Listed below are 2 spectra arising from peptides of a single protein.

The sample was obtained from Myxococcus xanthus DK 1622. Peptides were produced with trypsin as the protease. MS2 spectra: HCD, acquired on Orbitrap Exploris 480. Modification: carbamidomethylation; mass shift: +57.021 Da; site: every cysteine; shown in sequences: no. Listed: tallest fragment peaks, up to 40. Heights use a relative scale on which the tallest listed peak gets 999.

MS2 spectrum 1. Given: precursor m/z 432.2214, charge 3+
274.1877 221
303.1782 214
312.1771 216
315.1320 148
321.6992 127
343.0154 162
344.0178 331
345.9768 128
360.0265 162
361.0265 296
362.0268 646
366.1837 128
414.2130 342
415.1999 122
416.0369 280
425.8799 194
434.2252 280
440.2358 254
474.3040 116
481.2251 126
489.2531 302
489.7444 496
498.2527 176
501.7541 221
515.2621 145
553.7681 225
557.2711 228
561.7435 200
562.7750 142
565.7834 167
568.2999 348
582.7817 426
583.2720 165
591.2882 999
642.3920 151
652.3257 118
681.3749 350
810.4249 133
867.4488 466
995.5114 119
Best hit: LGEQGELQQHR - very strong, 99%
Identified fragments:
mz,ion
312.1771,y2
315.1320,internal-GEQ
434.2252,y7++
440.2358,y3
489.2531,y8-H2O++
489.7444,y8-NH3++
498.2527,y8++
553.7681,y9-H2O++
562.7750,y9++
568.2999,y4
582.7817,y10-NH3++
591.2882,y10++
681.3749,y5
810.4249,y6
867.4488,y7
995.5114,y8

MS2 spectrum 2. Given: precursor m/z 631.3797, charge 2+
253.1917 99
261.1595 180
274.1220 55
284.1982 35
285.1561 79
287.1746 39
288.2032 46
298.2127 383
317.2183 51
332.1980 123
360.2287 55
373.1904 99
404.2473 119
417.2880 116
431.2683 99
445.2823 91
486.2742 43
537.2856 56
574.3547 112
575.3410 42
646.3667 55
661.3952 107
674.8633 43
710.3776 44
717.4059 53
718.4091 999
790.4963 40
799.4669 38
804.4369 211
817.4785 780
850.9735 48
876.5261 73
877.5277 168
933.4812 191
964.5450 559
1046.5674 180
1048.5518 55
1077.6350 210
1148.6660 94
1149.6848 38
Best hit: LALFVGSGLSLGK - very strong, 99%
Identified fragments:
mz,ion
261.1595,internal-LF
298.2127,b3
317.2183,y3
332.1980,internal-ALF
360.2287,internal-LFV
404.2473,y4
417.2880,a4
431.2683,internal-ALFV
445.2823,b4
574.3547,y6
718.4091,y8
799.4669,y9-H2O
817.4785,y9
964.5450,y10
1077.6350,y11
1148.6660,y12
Likely co-fragmented peptide: TLLESAATWLR/2 at m/z 630.85, with y2 288.2032, y5 646.3667, y6 717.4059, y7 804.4369, y8 933.4812, y9 1046.5674

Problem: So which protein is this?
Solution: WD domain, G-beta repeat protein (MXAN_4130, Q1D4W8).

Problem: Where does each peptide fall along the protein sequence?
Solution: LGEQGELQQHR (376-386), LALFVGSGLSLGK (1136-1148).

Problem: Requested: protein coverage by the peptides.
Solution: That is 24 of 1399 residues, so 2%.